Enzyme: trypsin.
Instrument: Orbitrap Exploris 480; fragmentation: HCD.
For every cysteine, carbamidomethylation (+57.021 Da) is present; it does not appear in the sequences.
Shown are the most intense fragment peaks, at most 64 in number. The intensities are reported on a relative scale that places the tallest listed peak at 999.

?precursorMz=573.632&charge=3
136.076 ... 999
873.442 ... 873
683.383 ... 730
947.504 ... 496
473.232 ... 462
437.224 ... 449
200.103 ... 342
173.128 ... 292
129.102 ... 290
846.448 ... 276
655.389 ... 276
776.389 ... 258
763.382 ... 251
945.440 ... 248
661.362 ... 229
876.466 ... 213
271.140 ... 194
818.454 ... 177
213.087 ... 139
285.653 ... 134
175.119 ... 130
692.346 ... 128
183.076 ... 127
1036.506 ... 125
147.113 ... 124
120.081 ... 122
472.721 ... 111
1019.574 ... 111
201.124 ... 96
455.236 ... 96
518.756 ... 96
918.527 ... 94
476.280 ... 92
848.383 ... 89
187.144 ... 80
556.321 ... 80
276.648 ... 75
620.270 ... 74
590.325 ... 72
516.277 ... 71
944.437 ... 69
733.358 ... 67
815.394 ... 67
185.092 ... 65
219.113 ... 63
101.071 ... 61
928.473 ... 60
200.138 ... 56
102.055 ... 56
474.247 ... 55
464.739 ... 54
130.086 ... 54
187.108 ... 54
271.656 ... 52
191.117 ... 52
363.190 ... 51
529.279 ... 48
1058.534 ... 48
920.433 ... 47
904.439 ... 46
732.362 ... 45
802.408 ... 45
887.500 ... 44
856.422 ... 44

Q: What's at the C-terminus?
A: R = arginine.

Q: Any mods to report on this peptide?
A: None.

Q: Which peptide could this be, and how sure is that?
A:
  RSAGTPIYPDANSTLR	high

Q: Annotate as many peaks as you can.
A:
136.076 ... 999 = immonium Y
873.442 ... 873 = y8
683.383 ... 730 = b7
947.504 ... 496 = none
473.232 ... 462 = none
437.224 ... 449 = y8++
200.103 ... 342 = none
173.128 ... 292 = none
129.102 ... 290 = none
846.448 ... 276 = b8
655.389 ... 276 = a7
776.389 ... 258 = y7
763.382 ... 251 = none
945.440 ... 248 = none
661.362 ... 229 = y6
876.466 ... 213 = none
271.140 ... 194 = none
818.454 ... 177 = a8
213.087 ... 139 = internal PD
285.653 ... 134 = b6++
175.119 ... 130 = y1
692.346 ... 128 = none
183.076 ... 127 = none
1036.506 ... 125 = y9
147.113 ... 124 = none
120.081 ... 122 = none
472.721 ... 111 = none
1019.574 ... 111 = none
201.124 ... 96 = none
455.236 ... 96 = b5-H2O
518.756 ... 96 = y9++
918.527 ... 94 = none
476.280 ... 92 = y4
848.383 ... 89 = none
187.144 ... 80 = none
556.321 ... 80 = none
276.648 ... 75 = b6-H2O++
620.270 ... 74 = none
590.325 ... 72 = y5
516.277 ... 71 = none
944.437 ... 69 = none
733.358 ... 67 = none
815.394 ... 67 = none
185.092 ... 65 = internal PD-CO
219.113 ... 63 = none
101.071 ... 61 = none
928.473 ... 60 = none
200.138 ... 56 = none
102.055 ... 56 = none
474.247 ... 55 = none
464.739 ... 54 = none
130.086 ... 54 = none
187.108 ... 54 = none
271.656 ... 52 = none
191.117 ... 52 = none
363.190 ... 51 = none
529.279 ... 48 = none
1058.534 ... 48 = b10
920.433 ... 47 = none
904.439 ... 46 = none
732.362 ... 45 = none
802.408 ... 45 = none
887.500 ... 44 = none
856.422 ... 44 = y8-NH3
Looks chimeric with: AQALASELTDK (2+, m/z 573.80): y1 147.113, b2 200.103, b3 271.140, y3 363.190, y6 692.346, y7 763.382, y8 876.466, y9 947.504